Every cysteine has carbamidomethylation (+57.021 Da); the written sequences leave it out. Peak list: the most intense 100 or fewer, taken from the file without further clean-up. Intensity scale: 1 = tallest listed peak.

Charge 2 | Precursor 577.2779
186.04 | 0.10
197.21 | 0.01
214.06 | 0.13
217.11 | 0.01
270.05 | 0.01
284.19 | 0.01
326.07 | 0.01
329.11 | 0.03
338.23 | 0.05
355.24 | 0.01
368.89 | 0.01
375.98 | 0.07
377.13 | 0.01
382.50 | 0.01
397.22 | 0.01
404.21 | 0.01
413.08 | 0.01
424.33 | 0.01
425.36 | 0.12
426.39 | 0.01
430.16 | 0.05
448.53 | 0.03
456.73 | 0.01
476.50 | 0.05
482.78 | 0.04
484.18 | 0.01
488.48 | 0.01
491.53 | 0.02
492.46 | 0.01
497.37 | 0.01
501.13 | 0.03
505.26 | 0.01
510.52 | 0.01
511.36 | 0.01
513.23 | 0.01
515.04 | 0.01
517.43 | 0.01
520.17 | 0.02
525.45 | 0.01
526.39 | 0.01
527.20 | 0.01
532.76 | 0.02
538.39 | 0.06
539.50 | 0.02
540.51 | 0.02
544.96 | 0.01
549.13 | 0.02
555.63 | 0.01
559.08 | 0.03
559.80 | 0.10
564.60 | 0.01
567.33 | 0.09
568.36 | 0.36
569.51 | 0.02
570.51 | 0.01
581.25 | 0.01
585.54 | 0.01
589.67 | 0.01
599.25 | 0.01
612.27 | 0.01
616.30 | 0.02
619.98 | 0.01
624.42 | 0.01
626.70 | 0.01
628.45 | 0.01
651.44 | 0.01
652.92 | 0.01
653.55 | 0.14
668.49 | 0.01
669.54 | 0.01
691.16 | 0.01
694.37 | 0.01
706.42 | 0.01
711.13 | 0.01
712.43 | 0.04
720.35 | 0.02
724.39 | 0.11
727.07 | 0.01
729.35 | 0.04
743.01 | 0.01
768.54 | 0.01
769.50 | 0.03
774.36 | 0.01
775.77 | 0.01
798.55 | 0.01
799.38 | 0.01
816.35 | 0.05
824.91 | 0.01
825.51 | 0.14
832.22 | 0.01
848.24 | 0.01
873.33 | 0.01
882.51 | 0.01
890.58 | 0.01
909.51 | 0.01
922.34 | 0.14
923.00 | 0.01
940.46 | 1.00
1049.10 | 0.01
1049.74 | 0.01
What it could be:
1) NVDTADLSYR, 0.99
Calculated monoisotopic mass: 1152.5411 Da; Error: +0.1 ppm; Matched intensity: 69%; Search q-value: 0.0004; Protein's organism: Anaerotignum neopropionicum; Residues whose order the peaks leave open: N1-V2, Y9-R10
Fragment ions: y(8) at 940.46 | parent-18^2+ at 568.36 | y(8)-18 at 922.34 | y(5) at 653.55 | y(7) at 825.51 | b(2) at 214.06 | y(3) at 425.36 | y(6) at 724.39 | a(2) at 186.04 | y(4) at 538.39 | y(2) at 338.23 | b(8) at 816.35 | b(4) at 430.16 | b(7)-17 at 712.43 | b(7) at 729.35 | b(3) at 329.11 | b(5) at 501.13 | y(4) 13C at 539.50 | b(6) at 616.30 | y(3) 13C at 426.39

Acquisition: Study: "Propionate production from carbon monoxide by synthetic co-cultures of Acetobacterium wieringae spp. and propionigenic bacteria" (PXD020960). The study's record names Acetobacterium wieringae and Anaerotignum neopropionicum DSM 3847. Sample details: strain: Acetobacterium wieringae strain JM + Anaerotignum neopropionicum DSM 3847; material: cell pellet; treatment: carbon monoxide with 20 mM acetate; medium: basal medium with 1 mM formate, 0.1 g/L yeast extract, 20 mM acetate, CO/N2/CO2 (50:30:20) headspace; time: day 15; extract: SDS lysate, in-gel trypsin digest; fraction: gel slice 1. Enzymatic digestion was performed using trypsin. The spectra come from LTQ Orbitrap, and fragmentation was by CID. Fragment m/z values are accurate only to about 0.5.